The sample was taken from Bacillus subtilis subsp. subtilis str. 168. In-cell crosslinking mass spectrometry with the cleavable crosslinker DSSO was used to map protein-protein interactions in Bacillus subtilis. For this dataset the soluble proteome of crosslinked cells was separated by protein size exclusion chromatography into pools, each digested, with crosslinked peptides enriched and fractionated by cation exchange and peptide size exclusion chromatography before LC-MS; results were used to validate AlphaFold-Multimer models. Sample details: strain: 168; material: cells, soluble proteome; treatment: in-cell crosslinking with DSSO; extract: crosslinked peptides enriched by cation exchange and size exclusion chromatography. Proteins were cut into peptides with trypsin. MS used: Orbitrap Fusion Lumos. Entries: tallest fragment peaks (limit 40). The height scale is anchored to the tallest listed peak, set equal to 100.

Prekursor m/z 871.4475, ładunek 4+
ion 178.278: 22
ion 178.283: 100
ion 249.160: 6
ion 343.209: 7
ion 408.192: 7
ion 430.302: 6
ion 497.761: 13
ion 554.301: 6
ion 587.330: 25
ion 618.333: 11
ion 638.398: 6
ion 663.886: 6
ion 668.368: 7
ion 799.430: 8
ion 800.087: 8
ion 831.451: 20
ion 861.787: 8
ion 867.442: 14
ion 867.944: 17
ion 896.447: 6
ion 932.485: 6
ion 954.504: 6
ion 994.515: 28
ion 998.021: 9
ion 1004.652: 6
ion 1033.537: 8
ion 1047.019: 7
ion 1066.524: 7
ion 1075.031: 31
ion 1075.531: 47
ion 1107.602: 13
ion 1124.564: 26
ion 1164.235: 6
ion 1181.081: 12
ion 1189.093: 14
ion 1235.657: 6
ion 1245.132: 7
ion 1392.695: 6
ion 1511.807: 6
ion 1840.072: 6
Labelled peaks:
y4: 430.302
y6 +AH: 638.398
y14: 1511.807
y20++: 1075.031
y21++ +V: 1124.564
y23++ +LQ: 1245.132
b5: 587.330
b7 +PF: 831.451
b8 +Y: 994.515
b8++: 497.761
b9 +L: 1107.602
b9++: 554.301
b10 +Q: 1235.657
b10++: 618.333
y20-NH3++: 1066.524
internal PFY: 408.192
y20++ 13C: 1075.531
Best match: RYPGIPFYLQVGNDDVHTTDDQSLIAHLLGK - 90%
Mass error: -0.6 ppm | Matched intensity: 47% | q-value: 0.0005 | Precursor neutral mass: 3481.761 Da | Stretches of unproven order: R1-I5, P6-F7, G12-H17, T18-I25, A26-H27, L28-K31